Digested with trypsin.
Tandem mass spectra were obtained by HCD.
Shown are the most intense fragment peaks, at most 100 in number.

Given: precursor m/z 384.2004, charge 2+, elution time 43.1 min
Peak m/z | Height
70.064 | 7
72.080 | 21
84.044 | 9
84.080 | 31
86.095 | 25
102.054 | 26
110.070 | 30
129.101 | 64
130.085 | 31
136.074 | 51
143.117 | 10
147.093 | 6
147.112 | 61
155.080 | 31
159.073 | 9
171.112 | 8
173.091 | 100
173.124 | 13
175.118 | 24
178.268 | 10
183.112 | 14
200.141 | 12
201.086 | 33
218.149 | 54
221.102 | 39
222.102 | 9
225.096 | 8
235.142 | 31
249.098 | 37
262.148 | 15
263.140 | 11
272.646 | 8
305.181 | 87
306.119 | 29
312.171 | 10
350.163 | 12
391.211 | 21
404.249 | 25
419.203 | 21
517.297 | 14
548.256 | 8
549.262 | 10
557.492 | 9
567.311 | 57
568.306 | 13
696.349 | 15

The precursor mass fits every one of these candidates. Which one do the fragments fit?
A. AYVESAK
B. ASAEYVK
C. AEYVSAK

Candidate C. b and y ions with a match: 4 for A, 2 for B and 7 for C.

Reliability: 99%
Annotation: immonium V at 72.080, immonium E-18 at 84.044, immonium K-17 at 84.080, immonium E at 102.054, y1-18 at 129.101, y1-17 at 130.085, immonium Y at 136.074, y1 at 147.112, a2 at 173.091, b2 at 201.086, y2 at 218.149, int YV-28 at 235.142, int YV at 263.140, y3 at 305.181, y4 at 404.249, y5 at 567.311, y6 at 696.349